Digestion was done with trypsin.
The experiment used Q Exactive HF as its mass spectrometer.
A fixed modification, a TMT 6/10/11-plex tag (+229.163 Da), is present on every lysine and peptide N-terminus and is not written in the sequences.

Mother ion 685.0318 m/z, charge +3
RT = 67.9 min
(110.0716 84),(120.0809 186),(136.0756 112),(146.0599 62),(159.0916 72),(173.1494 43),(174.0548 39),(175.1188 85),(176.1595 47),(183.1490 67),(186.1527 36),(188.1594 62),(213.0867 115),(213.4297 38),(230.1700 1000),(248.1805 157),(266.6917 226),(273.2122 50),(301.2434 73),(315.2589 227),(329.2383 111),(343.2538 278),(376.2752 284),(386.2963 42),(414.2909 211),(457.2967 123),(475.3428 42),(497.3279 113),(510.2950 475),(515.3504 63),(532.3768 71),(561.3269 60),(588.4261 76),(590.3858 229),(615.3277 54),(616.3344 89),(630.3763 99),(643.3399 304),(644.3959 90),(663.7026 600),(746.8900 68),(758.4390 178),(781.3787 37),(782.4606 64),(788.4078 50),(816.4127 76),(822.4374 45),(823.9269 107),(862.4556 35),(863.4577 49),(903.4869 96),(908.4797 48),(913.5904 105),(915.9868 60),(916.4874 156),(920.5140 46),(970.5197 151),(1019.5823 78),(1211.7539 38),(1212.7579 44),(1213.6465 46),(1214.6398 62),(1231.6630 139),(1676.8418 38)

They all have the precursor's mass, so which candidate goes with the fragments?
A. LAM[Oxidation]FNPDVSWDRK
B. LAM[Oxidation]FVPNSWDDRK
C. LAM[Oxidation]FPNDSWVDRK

Answer: A, LAM[Oxidation]FNPDVSWDRK.

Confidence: confident, 99%
Peak annotations: 120.0809 immonium F | 159.0916 immonium W | 230.1700 intact tag | 266.6917 y2++ | 315.2589 a1 | 343.2538 b1 | 376.2752 y1 | 386.2963 a2 | 414.2909 b2 | 497.3279 b3-CH4SO | 510.2950 y6++ | 515.3504 y2-NH3 | 532.3768 y2 | 561.3269 b3 | 616.3344 y8++ | 630.3763 y3-NH3 | 644.3959 b4-CH4SO | 663.7026 parent-CH4SO+++ | 746.8900 y10++ | 758.4390 b5-CH4SO | 822.4374 b5 | 903.4869 y5-NH3 | 920.5140 y5 | 970.5197 b7-CH4SO | 1019.5823 y6 | 1213.6465 y8-H2O | 1214.6398 y8-NH3 | 1231.6630 y8